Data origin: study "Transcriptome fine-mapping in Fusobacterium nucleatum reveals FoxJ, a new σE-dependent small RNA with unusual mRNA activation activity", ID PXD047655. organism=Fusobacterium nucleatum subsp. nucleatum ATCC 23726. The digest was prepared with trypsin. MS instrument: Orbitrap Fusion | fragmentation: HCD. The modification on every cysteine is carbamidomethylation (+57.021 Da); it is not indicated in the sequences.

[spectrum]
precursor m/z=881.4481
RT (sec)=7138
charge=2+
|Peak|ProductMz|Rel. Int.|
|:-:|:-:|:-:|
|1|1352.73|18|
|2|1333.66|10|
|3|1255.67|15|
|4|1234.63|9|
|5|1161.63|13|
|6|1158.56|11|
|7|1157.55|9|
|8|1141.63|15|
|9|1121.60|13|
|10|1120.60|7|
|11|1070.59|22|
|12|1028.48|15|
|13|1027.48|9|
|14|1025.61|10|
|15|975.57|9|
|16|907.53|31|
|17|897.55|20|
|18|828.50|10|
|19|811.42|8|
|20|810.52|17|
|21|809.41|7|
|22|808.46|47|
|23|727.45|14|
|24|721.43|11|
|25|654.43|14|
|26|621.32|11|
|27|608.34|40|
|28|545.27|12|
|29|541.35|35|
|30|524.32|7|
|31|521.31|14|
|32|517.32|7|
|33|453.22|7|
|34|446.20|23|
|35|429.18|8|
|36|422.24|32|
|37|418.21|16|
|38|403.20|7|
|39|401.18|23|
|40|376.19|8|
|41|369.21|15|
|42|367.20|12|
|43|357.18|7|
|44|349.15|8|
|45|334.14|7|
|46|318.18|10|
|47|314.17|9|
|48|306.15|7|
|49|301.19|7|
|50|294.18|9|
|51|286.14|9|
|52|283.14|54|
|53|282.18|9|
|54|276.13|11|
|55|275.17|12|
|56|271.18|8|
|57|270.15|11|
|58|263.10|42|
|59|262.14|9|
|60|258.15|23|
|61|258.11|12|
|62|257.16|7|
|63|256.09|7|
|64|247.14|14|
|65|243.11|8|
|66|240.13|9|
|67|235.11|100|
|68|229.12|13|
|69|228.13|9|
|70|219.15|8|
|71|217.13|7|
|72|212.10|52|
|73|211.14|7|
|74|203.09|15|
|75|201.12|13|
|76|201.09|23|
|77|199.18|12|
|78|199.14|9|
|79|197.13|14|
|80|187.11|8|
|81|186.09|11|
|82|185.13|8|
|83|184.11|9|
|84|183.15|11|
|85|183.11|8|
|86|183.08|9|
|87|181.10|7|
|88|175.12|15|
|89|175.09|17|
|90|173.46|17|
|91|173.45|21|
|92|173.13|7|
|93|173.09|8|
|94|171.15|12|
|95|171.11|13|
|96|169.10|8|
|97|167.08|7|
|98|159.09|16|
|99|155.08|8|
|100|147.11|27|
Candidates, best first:
#1 DFFPNAYVSISVFQK [very strong]
Molecular formula: C85H120N18O23
Precursor mass error: +2.4 ppm
Cleavages seen: 13 of 14
Protein match: Alpha-2-macroglobulin family protein (HMPREF0397_0223, D5RAI8)
Taxon: Fusobacterium nucleatum
Measured neutral mass: 1760.882 Da
Fragment assignments:
147.11	y(1)
235.11	a(2)
257.16	y(2)-H2O
258.15	y(2)-NH3
263.10	b(2)
275.17	y(2)
283.14	int. PNA
349.15	int. NAY
422.24	y(3)
446.20	int. PNAY
521.31	y(4)
545.27	int. PNAYV
608.34	y(5)
721.43	y(6)
808.46	y(7)
907.53	y(8)
1070.59	y(9)
1141.63	y(10)
1255.67	y(11)
1352.73	y(12)